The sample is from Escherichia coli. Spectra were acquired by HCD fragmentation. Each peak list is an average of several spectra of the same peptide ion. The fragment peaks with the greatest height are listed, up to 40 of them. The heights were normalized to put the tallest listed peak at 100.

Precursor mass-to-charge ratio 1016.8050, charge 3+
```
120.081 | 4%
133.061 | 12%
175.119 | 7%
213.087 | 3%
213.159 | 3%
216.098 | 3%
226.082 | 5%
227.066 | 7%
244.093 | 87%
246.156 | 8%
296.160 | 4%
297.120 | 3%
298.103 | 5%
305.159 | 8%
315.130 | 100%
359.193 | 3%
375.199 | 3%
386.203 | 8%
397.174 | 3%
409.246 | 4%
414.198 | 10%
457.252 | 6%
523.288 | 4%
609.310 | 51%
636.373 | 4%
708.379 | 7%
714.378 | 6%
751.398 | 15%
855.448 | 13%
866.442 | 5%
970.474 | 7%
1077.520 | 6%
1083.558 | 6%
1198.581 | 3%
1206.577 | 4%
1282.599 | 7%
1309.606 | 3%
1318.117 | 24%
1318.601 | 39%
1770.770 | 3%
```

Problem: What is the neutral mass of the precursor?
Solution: Multiplying (m/z − 1.00728) by 3 gives a neutral mass of 3047.393 Da.

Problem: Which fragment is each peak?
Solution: y1+ (175.119) | y2+ (246.156) | y3+ (375.199) | y5+ (609.310) | y5++ (305.159) | y6+ (708.379) | y7+ (855.448) | y8+ (970.474) | y9+ (1083.558) | y10+ (1198.581) | y15+ (1770.770) | y23++ (1318.117) | b2+ (244.093) | b3+ (315.130) | b4+ (414.198) | y23-NH3++ (1309.606) | b2-H2O+ (226.082) | b2-NH3+ (227.066) | b3-H2O+ (297.120) | b3-NH3+ (298.103) | b4-NH3+ (397.174) | a2+ (216.098) | a4+ (386.203) | PD internal (213.087) | PPT internal (296.160) | PPTI internal (409.246) | PPTIN internal (523.288) | PPTINL internal (636.373) | Imm-F (120.081) | y23++ isotope (1318.601)

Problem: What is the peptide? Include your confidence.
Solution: DQAVPPTINLDNPDEGC[+71.0371]DLDFVPHEAR
Confidence: almost certain

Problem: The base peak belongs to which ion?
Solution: The peak at m/z 315.130 is the ion b3+, which here means the first 3 residues (DQA), charge 1+.

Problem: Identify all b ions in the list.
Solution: b2, b3 and b4.

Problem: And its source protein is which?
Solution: 3-oxoacyl-[acyl-carrier-protein] synthase 2 (fabF, P0AAI5), residues 360 to 386.

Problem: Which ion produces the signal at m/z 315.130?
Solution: It is b3+ at m/z 315.130: the first 3 residues (DQA), charge 1+.